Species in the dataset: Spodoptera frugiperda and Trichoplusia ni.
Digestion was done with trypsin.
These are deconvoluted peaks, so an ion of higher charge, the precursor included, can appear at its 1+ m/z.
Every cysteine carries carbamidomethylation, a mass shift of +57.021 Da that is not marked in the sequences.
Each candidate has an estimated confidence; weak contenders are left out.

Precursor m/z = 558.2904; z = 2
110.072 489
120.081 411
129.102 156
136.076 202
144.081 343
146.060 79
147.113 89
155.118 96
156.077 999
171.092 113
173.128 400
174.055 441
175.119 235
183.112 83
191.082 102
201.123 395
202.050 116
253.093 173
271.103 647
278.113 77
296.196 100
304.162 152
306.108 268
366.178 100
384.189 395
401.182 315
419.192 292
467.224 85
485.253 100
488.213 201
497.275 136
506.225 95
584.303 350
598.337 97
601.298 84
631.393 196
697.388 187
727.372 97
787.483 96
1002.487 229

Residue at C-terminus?
H, that is, histidine.

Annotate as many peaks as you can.
  156.077 y1
  271.103 y2
  110.072 imm. H
  173.128 a2
  201.123 b2
  384.189 y3
  584.303 y5
  401.182 b3-H2O
  419.192 b3
  306.108 SW[Dioxidation] internal
  1002.487 y8
  697.388 y6
  253.093 y2-H2O
  497.275 y4
  366.178 y3-H2O
  506.225 SW[Dioxidation]LS internal
  601.298 b5-H2O
  183.112 b2-H2O
  278.113 SW[Dioxidation]-CO internal

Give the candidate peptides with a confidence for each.
1. ISW[Dioxidation]LSILDH 90%

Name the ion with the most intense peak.
The identity of the m/z 156.077 peak is y1: the last residue (H), charge 1+.